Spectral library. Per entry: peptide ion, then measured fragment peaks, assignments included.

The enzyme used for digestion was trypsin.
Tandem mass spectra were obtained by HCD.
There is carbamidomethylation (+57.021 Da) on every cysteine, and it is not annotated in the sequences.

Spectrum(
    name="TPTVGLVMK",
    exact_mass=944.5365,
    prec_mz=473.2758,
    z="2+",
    mass=[104.053, 110.071, 120.081, 128.107, 129.102, 130.086, 136.076, 147.113, 157.134, 159.092, 159.113, 170.060, 171.113, 173.128, 175.119, 178.320, 183.113, 185.128, 187.144, 199.108, 199.180, 201.123, 204.134, 215.139, 249.123, 251.150, 270.181, 277.118, 278.153, 292.140, 304.162, 317.218, 327.203, 329.182, 377.223, 402.728, 403.173, 405.225, 405.248, 416.287, 417.246, 422.752, 428.251, 431.238, 470.759, 475.241, 479.765, 530.330, 535.281, 542.283, 547.327, 554.304, 617.820, 643.414, 646.395, 667.388, 720.334, 744.461, 747.443, 804.447, 844.496, 845.508, 861.468, 949.473],
    I=[6, 17, 34, 11, 17, 7, 7, 14, 89, 8, 8, 6, 20, 32, 19, 7, 8, 22, 6, 17, 8, 17, 11, 6, 31, 8, 7, 12, 13, 12, 7, 13, 6, 10, 6, 28, 5, 7, 15, 5, 13, 30, 8, 18, 8, 9, 100, 14, 22, 5, 26, 43, 5, 12, 21, 33, 14, 36, 35, 9, 7, 20, 13, 8],
    annotation=["imm(M)", "", "", "", "y(1)-H2O", "y(1)-NH3", "", "y(1)", "", "", "", "", "a(2)", "", "", "", "", "", "", "b(2)", "", "", "", "", "", "", "", "", "y(2)", "", "", "", "", "", "y(3)", "", "", "", "", "", "", "y(8)++", "", "", "", "", "", "", "", "", "y(5)", "", "", "", "y(6)", "", "", "", "y(7)", "", "y(8)", "", "", ""]
)
Confidence: 0.99

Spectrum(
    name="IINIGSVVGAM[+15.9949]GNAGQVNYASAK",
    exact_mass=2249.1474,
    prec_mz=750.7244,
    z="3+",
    mass=[178.316, 178.322, 186.087, 199.180, 200.139, 211.144, 217.137, 218.150, 219.080, 226.119, 227.175, 228.134, 244.165, 245.132, 276.101, 285.156, 305.182, 341.218, 354.177, 376.219, 404.203, 412.256, 426.308, 453.245, 454.302, 518.203, 539.282, 549.302, 566.329, 653.325, 663.809, 679.414, 752.393, 758.415, 777.374, 796.492, 828.482, 860.392, 871.498, 880.452, 899.519, 902.537, 905.431, 920.452, 937.473, 976.469, 1008.510, 1012.602, 1089.550, 1097.593, 1113.649, 1122.553, 1126.610, 1127.618, 1152.608, 1154.615, 1162.551, 1179.573, 1255.664, 1257.612, 1326.608, 1390.667, 1454.665, 1553.734],
    I=[24, 12, 7, 57, 26, 12, 10, 12, 8, 11, 31, 37, 24, 7, 7, 7, 30, 78, 8, 22, 8, 7, 12, 14, 9, 12, 19, 7, 7, 47, 7, 11, 48, 30, 7, 9, 35, 9, 10, 17, 17, 13, 9, 7, 100, 21, 42, 10, 11, 14, 7, 13, 7, 8, 11, 11, 9, 39, 10, 10, 11, 9, 22, 7],
    annotation=["", "", "internal NA", "a(2)", "y(2)-H2O", "", "", "y(2)", "internal AM[+15.9949]", "", "b(2)", "internal IN", "", "", "internal GAM[+15.9949]", "internal NIG", "y(3)", "b(3)", "", "y(4)", "", "", "a(4)", "", "b(4)", "", "y(5)", "", "", "y(6)", "y(13)++", "b(7)-H2O", "y(7)", "", "y(16)++", "b(8)", "", "", "", "y(8)", "", "", "", "y(9)-NH3", "y(9)", "", "y(10)", "", "", "", "", "y(11)", "", "", "", "", "y(12)-NH3", "y(12)", "", "", "y(13)", "y(15)-CH4SO", "y(15)", "y(16)"]
)
Confidence: 0.99